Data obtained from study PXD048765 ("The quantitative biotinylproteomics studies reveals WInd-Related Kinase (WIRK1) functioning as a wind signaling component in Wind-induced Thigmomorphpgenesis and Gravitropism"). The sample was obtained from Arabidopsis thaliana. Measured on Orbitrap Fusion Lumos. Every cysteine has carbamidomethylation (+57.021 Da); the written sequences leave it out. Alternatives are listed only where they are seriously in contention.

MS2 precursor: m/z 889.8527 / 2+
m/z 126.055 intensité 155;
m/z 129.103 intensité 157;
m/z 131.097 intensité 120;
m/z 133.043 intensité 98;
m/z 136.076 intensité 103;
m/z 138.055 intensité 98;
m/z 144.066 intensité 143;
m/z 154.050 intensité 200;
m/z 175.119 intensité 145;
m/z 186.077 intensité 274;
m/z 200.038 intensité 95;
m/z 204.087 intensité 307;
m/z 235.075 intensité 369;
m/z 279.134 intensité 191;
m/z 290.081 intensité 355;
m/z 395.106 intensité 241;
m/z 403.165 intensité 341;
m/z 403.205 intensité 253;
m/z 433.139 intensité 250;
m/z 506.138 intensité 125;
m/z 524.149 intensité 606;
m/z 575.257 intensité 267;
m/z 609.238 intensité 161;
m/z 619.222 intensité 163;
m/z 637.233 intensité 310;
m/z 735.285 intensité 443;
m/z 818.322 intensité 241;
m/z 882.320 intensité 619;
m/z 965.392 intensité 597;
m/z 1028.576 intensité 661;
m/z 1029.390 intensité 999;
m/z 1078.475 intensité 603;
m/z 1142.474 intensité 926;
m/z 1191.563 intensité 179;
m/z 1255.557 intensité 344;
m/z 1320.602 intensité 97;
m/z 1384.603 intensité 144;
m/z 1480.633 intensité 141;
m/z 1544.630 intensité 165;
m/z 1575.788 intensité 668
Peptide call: SM(ox)CEILFM(ox)CGDNNR [99%]
Molecular formula: C69H111N21O26S4 | Mass error: +0.9 ppm | Matched intensity: 72% | Bonds covered: 10 of 13 | Measured neutral mass: 1777.691 Da | Order not fixed by the main ion series: S1-M2, G10-D11
What each peak is:
y1	175.12
y3	403.21
y5	575.26
y6	735.29
y7	882.32
y8	1029.39
y9	1142.47
y10	1255.56
y11	1384.60
y12	1544.63
b2	235.08
b3	395.11
b4	524.15
b5	637.23
y7-CH4SO	818.32
y8-CH4SO	965.39
y9-CH4SO	1078.48
y10-CH4SO	1191.56
y11-CH4SO	1320.60
y12-CH4SO	1480.63
b4-H2O	506.14
b5-H2O	619.22
a5	609.24
int. CE	290.08
int. CEI	403.17
imm C(cam)	133.04